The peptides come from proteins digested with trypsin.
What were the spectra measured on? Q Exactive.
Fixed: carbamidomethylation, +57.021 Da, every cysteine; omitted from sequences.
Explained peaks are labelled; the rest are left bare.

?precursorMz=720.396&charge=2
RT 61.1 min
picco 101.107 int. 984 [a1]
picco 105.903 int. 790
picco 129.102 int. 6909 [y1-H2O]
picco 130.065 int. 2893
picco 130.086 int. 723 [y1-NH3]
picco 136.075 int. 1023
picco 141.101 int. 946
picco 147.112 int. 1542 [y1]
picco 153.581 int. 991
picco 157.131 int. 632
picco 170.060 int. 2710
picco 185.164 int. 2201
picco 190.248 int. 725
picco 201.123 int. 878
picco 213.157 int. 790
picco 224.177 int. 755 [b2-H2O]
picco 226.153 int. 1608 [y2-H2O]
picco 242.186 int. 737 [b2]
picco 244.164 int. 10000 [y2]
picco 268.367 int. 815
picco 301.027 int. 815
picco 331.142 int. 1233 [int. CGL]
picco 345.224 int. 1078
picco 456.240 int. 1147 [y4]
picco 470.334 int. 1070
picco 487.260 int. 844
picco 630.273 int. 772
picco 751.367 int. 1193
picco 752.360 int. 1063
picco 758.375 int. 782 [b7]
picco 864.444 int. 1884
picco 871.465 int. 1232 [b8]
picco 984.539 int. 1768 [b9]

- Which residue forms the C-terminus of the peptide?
  Lysine, K.

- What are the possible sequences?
  KLDIACGLLPDPK (99%)

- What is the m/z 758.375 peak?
  The ion b7 gives the peak at m/z 758.375; it corresponds to the first 7 residues (KLDIACG), charge 1+.